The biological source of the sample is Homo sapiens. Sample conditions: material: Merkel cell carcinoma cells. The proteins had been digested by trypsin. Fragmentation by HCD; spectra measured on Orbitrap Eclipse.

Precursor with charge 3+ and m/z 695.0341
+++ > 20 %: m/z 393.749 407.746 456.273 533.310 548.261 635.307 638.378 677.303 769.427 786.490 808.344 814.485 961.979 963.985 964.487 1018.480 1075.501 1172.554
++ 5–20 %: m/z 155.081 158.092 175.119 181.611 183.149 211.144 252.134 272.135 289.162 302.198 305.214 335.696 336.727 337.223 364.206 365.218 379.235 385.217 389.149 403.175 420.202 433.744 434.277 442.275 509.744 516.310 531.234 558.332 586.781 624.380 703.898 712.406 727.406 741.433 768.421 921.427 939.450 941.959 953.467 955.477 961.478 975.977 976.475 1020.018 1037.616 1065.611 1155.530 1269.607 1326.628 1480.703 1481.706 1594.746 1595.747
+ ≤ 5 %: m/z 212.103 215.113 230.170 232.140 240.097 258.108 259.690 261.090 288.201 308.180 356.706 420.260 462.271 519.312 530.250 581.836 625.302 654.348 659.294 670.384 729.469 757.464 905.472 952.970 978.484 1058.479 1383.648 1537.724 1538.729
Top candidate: [+304.2071]-R[+28.0313]GGPGGPPGPLMEQMGGR
Conf.: 90%
Not ruled out: none
Formula: C82[13C]7H148N26[15N]2O25S2
Precursor mass error: +0.8 ppm
Cleavages seen: 17 of 17
Observed mass: 2082.080 Da
Order not shown by the fragments: none
Assigned peaks: int. GP at 155.081, y1-NH3 at 158.092, y1 at 175.119, int. PL-CO at 183.149, int. PL at 211.144, int. GGP at 212.103, y2-NH3 at 215.113, y2 at 232.140, int. EQ-H2O at 240.097, int. GPP at 252.134, int. EQ at 258.108, int. ME at 261.090, y3-NH3 at 272.135, y3 at 289.162, b3++ at 302.198, whole tag at 305.214, int. PGPL at 365.218, b5++ at 379.235, int. MEQ at 389.149, y4-NH3 at 403.175, b6++ at 407.746, y4 at 420.202, b7++ at 456.273, int. PPGPL at 462.271, y9++ at 509.744, y5-NH3 at 531.234, b9++ at 533.310, y5 at 548.261, b10++ at 581.836, y11++ at 586.781, int. PGPLME at 625.302, y12++ at 635.307, b11++ at 638.378, y6-H2O at 659.294, y6 at 677.303, b12++ at 703.898, a5 at 729.469, b5 at 757.464, b13++ at 768.421, a6 at 786.490, y7 at 808.344, b6 at 814.485, y8 at 921.427, y9 at 1018.480, a9 at 1037.616, y10-NH3 at 1058.479, b9 at 1065.611, y10 at 1075.501, y11-NH3 at 1155.530, y11 at 1172.554, y12 at 1269.607, y13 at 1326.628, y14 at 1383.648, y15 at 1480.703, y15 M+1 at 1481.706, y16 at 1537.724, y16 M+1 at 1538.729, y17 at 1594.746, y17 M+1 at 1595.747